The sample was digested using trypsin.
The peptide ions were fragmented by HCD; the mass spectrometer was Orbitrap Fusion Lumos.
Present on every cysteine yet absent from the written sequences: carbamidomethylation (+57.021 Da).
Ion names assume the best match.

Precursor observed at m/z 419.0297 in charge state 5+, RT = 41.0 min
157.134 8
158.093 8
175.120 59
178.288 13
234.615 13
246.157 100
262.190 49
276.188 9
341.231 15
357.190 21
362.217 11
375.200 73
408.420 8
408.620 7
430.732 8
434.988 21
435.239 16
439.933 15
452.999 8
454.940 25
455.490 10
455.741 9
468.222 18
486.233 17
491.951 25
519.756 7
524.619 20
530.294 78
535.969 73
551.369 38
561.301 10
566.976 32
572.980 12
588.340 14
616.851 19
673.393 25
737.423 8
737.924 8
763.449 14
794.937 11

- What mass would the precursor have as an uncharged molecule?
  That works out to 2090.112 Da: (m/z − 1.00728) × 5.

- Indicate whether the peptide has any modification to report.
  No, nothing to report.

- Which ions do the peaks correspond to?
  175.120 [y1 +R], 246.157 [y2 +A], 375.200 [y3 +E], 341.231 [b3 +ALR], 551.369 [b5 +PL], 276.188 [b5²⁺], 763.449 [b7 +PD], 588.340 [b10²⁺ +KFH], 616.851 [b11²⁺ +G], 673.393 [b12²⁺ +L], 737.423 [b13²⁺ +Q], 491.951 [b13³⁺], 794.937 [b14²⁺ +D], 530.294 [b14³⁺], 572.980 [b15³⁺ +Q], 158.093 [y1-NH3], 357.190 [y3-H2O], 486.233 [y4-NH3], 157.134 [a2], 737.924 [b13²⁺ M+1]

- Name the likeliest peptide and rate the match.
  1. ALRPLPDKFHGLQDQEAR [almost certain]

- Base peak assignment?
  m/z 246.157 is due to y2, that is, the last 2 residues (AR), charge 1+.